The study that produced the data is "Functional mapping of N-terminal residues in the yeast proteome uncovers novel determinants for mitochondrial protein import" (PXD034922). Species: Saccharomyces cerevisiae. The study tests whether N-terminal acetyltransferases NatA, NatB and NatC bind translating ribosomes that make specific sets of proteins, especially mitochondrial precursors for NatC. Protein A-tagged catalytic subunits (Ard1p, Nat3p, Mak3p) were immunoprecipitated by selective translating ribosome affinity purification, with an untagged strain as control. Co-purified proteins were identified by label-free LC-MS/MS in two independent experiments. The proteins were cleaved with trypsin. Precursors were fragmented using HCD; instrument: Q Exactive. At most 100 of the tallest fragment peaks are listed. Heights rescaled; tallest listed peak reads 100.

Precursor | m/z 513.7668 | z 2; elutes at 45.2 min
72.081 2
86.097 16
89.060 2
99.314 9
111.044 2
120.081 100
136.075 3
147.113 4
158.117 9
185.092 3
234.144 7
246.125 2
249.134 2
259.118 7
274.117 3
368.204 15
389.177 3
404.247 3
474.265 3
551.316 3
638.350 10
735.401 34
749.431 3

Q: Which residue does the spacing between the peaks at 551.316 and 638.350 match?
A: Difference 87.034, in line with serine (S) (residue mass 87.032).

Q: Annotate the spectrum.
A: 147.113 = y1+; 234.144 = y2+; 404.247 = y4+; 551.316 = y5+; 638.350 = y6+; 735.401 = y7+; 368.204 = y7++; 389.177 = b4+; 274.117 = b3-H2O+; 185.092 = PS internal; 86.097 = imm L/I; 120.081 = imm F

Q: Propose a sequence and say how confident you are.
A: GSFPSFGLSK
Conf.: 99%

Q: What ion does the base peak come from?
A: m/z 120.081 is due to imm F, that is, the immonium ion of phenylalanine.

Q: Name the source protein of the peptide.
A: ATP-dependent RNA helicase DBP10 (DBP10, Q12389), residues 137 to 146.

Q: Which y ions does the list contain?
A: y1, y2, y4, y5, y6 and y7.